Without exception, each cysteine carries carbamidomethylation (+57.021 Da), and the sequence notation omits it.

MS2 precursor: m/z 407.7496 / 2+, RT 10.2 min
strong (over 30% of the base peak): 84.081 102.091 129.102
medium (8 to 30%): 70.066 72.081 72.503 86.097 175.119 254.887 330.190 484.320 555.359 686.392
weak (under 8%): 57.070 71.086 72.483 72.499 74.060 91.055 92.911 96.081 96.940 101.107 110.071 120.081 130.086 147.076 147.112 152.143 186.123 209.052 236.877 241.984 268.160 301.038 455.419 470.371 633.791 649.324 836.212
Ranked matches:
- KMAPVIR | almost certain, 99%
Intensity explained: 41% | Bond coverage: 4 of 6 | Measured neutral mass: 813.485 Da
Peaks accounted for: 70.066 -> immonium P | 72.081 -> immonium V | 84.081 -> immonium K-NH3 | 86.097 -> immonium L/I | 101.107 -> a1 | 175.119 -> y1 | 484.320 -> y4 | 555.359 -> y5 | 686.392 -> y6

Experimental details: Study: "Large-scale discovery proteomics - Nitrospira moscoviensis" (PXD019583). Sampled organism(s): Nitrospira moscoviensis. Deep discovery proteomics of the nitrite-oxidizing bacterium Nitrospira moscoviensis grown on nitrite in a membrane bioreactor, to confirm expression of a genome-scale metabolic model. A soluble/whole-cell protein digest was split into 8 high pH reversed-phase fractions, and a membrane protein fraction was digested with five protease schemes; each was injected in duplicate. Conditions of this sample: run type: fraction series; strain: M-1; genome: NZ_CP011801.1; material: cells; medium: NOB mineral salts medium with nitrite; setting: membrane bioreactor, steady state; extract: soluble protein fraction, high pH reversed-phase fractionated; fraction: high pH fraction 4. The enzyme used for digestion was trypsin. The instrument in this experiment was Q Exactive.